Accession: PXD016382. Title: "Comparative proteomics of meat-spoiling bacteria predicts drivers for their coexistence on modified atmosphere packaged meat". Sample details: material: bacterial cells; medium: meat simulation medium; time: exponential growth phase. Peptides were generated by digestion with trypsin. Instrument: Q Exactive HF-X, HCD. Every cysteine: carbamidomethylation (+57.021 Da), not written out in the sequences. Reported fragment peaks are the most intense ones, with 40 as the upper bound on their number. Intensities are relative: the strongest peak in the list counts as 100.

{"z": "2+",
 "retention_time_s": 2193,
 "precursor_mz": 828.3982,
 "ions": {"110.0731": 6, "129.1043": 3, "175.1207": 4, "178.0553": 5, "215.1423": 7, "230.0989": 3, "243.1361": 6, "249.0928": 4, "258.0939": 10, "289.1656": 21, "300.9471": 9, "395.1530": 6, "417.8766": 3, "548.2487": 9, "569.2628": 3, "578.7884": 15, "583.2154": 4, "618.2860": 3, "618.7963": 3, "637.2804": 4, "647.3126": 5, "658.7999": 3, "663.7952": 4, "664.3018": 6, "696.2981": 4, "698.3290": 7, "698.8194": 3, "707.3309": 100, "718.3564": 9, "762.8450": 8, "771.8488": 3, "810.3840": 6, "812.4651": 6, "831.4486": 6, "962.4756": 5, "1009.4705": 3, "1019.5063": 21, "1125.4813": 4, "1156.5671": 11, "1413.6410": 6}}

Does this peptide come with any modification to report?
None.

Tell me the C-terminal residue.
Arginine, symbol R.

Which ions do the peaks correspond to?
  175.1207 y1
  289.1656 y2
  548.2487 y5
  647.3126 y6
  718.3564 y7
  831.4486 y8
  962.4756 y9
  1019.5063 y10
  1156.5671 y11
  578.7884 y11^2
  658.7999 y12^2
  1413.6410 y13
  707.3309 y13^2
  771.8488 y14^2
  243.1361 b2
  637.2804 b5
  1009.4705 b9
  698.3290 y13-H2O^2
  698.8194 y13-NH3^2
  762.8450 y14-H2O^2
  215.1423 a2
  230.0989 int. PC-CO
  258.0939 int. PC
  395.1530 int. PCH
  583.2154 int. PCHGM
  696.2981 int. PCHGMI
  110.0731 immonium H

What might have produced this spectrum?
IEPCHGMIAVSGDNR, firm, 99%

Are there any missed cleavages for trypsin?
There are none.